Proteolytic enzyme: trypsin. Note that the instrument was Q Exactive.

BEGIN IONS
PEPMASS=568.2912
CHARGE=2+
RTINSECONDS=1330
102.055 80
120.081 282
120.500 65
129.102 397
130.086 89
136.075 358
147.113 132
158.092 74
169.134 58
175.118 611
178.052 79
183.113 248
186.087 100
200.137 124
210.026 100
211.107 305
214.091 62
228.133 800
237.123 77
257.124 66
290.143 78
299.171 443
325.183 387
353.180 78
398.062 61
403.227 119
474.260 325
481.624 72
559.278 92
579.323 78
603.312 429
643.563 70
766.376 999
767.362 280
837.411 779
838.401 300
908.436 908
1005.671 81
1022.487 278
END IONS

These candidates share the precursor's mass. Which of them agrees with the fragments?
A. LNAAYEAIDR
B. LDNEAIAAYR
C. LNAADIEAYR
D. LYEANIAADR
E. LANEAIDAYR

LNAAYEAIDR (A). Matches (b and y ions) = 11 for A, 2 for B, 7 for C, 3 for D and 4 for E.

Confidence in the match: 0.99
Labelled peaks: 102.055 = Imm-E; 136.075 = Imm-Y; 158.092 = y1-17; 175.118 = y1; 186.087 = NA internal; 200.137 = a2; 211.107 = b2-17; 228.133 = b2; 257.124 = NAA internal; 290.143 = y2; 299.171 = b3; 353.180 = b4-17; 403.227 = y3; 474.260 = y4; 559.278 = precursor-18(2+); 603.312 = y5; 766.376 = y6; 837.411 = y7; 908.436 = y8; 1022.487 = y9